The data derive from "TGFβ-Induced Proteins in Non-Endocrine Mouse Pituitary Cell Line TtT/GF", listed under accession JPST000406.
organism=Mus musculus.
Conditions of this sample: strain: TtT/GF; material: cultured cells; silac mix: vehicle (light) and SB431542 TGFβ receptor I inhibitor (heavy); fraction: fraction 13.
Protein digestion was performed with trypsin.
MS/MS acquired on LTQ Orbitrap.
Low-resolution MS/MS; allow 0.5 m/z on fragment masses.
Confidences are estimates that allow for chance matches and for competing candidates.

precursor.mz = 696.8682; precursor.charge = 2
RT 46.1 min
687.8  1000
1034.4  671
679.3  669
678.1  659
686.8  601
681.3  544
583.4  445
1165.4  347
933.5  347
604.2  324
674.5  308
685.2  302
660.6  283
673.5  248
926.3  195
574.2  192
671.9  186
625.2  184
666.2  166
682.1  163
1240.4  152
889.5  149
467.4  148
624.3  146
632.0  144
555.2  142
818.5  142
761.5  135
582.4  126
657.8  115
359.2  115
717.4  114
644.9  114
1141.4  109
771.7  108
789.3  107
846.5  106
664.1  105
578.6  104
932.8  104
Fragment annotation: y5 604.2, y6 +I 717.4, y8 +SE 933.5, y9 +T 1034.4, y10 +M 1165.4, y10^2 583.4, b7 789.3, b8 +H 926.3, b10 +NT 1141.4, b11 +V 1240.4, y10-H2O^2 574.2, b3 or y6^2 359.2, p-H2O^2 687.8
Possible sequences:
1. NLMTSEIHNTVK(+6) (99%)
Chemical formula: C52[13C]6H99N17O20S
Theoretical neutral mass: 1391.7174 Da
Error: +3.2 ppm
Matched intensity: 40%
Cleavages seen: 8 of 11
Organism: Mus musculus
Observed mass: 1391.722 Da
Residues the ladder does not order: N1-L2, S5-E6, N9-T10